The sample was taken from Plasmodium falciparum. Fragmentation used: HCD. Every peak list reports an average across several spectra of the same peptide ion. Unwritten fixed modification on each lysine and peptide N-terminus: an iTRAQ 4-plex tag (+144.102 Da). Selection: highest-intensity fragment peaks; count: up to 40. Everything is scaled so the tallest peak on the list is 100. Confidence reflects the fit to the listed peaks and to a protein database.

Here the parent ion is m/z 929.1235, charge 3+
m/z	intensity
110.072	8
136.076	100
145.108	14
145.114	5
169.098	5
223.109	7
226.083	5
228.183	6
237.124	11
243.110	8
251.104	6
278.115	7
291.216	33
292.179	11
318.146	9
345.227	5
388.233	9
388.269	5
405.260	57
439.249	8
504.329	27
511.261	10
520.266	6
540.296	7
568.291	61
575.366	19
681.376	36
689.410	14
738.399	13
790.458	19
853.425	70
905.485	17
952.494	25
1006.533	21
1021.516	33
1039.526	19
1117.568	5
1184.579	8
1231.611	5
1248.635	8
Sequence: FFEIGDVSYATYNQTDTNAVNK, probability 0.99
Modifications: only the fixed ones
Chemical formula: C119[13C]6H185N29[15N]2O41
Matched intensity: 90%
Fragment ions: 136.076 -> Y immonium, 145.108 -> whole tag, 223.109 -> internal SY-CO, 243.110 -> internal NQ, 251.104 -> internal SY, 278.115 -> internal YN, 291.216 -> y1, 292.179 -> b1, 388.233 -> y2-NH3, 405.260 -> y2, 439.249 -> b2, 504.329 -> y3, 540.296 -> a3, 568.291 -> b3, 575.366 -> y4, 681.376 -> b4, 689.410 -> y5, 738.399 -> b5, 790.458 -> y6, 853.425 -> b6, 905.485 -> y7, 952.494 -> b7, 1006.533 -> y8, 1021.516 -> b8-H2O, 1039.526 -> b8, 1117.568 -> y9-NH3, 1184.579 -> b9-H2O, 1231.611 -> y10-NH3, 1248.635 -> y10